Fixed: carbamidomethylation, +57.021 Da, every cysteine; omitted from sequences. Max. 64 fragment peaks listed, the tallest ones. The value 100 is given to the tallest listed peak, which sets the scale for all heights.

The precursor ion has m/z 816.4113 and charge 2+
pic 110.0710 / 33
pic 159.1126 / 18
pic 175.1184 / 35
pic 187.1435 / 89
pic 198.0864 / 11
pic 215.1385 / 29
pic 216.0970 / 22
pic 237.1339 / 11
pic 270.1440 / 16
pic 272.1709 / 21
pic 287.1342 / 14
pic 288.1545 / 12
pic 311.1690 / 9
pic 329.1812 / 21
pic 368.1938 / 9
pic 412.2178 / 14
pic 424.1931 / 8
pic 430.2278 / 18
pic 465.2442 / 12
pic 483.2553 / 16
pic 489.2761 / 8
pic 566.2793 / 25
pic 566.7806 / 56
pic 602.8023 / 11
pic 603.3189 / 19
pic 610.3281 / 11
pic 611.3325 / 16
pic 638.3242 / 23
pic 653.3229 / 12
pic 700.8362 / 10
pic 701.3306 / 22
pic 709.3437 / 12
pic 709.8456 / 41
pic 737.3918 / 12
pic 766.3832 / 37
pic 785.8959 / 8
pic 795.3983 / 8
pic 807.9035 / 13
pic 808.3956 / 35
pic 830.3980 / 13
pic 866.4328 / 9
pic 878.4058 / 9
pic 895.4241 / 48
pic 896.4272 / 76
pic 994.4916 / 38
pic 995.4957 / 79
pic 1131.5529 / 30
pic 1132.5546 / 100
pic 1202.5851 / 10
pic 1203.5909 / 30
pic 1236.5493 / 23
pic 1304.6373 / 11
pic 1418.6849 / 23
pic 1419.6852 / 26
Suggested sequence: TINTAHVEYNSNIR (confidence 99%)
Formula: C69H110N22O24
Calculated mass: 1630.8063 Da
Error: +1.1 ppm
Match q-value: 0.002
Order not fixed by the main ion series: T1-I2, S11-I13
Fragment annotation: 110.07 (imm. H), 175.12 (y1), 187.14 (a2), 198.09 (internal NT-H2O), 215.14 (b2), 216.10 (internal NT), 237.13 (internal HV), 287.13 (internal NTA), 311.17 (b3-H2O), 329.18 (b3), 412.22 (b4-H2O), 424.19 (internal NTAH), 430.23 (b4), 483.26 (b5-H2O), 489.28 (y4), 566.28 (y9++), 603.32 (y5), 610.33 (a6), 638.32 (b6), 700.84 (y12-NH3++), 709.34 (y12++), 737.39 (b7), 766.38 (y6), 866.43 (b8), 878.41 (y7-NH3), 895.42 (y7), 994.49 (y8), 1131.55 (y9), 1202.59 (y10)

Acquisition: Sample conditions: material: biological traces on historical clothing; extract: SDS-PAGE single band, trypsin digest. Digestion: trypsin. Acquisition instrument: Orbitrap Astral.